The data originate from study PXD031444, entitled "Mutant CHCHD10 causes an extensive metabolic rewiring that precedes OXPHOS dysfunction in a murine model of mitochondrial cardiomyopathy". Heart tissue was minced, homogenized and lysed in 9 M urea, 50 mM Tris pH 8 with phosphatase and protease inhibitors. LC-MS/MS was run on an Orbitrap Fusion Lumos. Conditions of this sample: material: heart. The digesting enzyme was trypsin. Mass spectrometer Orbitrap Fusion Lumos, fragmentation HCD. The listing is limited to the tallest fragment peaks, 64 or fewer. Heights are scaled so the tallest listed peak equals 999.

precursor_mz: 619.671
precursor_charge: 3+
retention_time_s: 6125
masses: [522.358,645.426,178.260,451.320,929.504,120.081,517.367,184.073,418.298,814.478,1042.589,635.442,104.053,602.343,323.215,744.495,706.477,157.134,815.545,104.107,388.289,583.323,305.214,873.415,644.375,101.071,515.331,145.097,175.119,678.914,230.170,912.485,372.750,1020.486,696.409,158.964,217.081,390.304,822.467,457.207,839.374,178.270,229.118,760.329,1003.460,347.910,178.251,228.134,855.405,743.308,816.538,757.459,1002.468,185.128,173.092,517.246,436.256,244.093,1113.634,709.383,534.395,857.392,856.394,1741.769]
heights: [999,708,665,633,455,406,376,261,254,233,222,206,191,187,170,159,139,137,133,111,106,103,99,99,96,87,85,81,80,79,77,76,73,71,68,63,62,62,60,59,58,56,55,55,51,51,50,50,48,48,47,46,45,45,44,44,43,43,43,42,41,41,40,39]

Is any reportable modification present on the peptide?
Yes; a TMTpro tag on K14.

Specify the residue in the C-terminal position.
K (lysine).

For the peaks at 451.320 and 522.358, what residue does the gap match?
The gap comes to 71.038. The residue that fits is alanine (A), residue mass 71.037.

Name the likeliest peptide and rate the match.
TAMNVNEIFMAIAK[TMTpro]
Confidence: 99%
Could also be: -

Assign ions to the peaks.
104.053 [M immonium]; 120.081 [F immonium]; 145.097 [a_2+]; 173.092 [b_2+]; 305.214 [tag ion]; 451.320 [y_1+]; 457.207 [internal-NVNE]; 517.246 [b_5+]; 522.358 [y_2+]; 635.442 [y_3+]; 706.477 [y_4+]; 743.308 [b_7-NH3+]; 760.329 [b_7+]; 855.405 [b_8-H2O+]; 856.394 [b_8-NH3+]; 857.392 [b_8-NH3+ 13C]; 873.415 [b_8+]; 1002.468 [b_9-H2O+]; 1003.460 [b_9-NH3+]; 1020.486 [b_9+]

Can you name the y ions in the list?
y1, y2, y3 and y4.